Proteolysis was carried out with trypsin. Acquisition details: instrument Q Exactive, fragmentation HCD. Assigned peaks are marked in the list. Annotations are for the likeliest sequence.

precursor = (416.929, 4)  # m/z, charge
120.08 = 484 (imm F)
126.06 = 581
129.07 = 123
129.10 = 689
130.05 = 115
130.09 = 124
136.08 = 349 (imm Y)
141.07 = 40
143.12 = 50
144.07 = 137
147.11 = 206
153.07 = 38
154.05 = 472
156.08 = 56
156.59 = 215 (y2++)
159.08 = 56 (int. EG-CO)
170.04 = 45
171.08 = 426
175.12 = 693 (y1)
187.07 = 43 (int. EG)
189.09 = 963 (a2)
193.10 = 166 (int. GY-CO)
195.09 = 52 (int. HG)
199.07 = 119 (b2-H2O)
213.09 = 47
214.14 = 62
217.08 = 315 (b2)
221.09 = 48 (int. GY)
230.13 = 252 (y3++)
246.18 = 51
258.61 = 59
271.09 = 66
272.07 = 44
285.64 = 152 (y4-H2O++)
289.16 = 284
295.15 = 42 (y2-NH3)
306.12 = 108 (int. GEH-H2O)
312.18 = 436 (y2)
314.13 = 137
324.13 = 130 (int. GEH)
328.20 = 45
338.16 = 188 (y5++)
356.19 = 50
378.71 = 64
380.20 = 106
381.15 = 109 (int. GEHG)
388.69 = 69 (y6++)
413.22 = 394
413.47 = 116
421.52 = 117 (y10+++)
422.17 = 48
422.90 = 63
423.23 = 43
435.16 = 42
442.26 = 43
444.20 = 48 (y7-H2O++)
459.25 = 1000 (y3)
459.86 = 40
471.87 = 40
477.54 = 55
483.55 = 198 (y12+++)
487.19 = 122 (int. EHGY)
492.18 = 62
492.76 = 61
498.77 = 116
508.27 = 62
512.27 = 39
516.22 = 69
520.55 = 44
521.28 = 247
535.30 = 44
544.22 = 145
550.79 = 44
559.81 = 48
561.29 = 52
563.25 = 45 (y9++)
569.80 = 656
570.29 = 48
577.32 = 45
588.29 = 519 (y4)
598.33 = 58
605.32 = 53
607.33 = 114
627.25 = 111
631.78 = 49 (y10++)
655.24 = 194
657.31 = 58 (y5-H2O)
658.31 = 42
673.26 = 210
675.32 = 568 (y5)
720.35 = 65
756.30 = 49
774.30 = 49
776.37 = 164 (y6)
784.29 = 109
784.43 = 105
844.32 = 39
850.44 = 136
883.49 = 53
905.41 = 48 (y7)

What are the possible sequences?
SEGEHGYETSEFHR - 0.99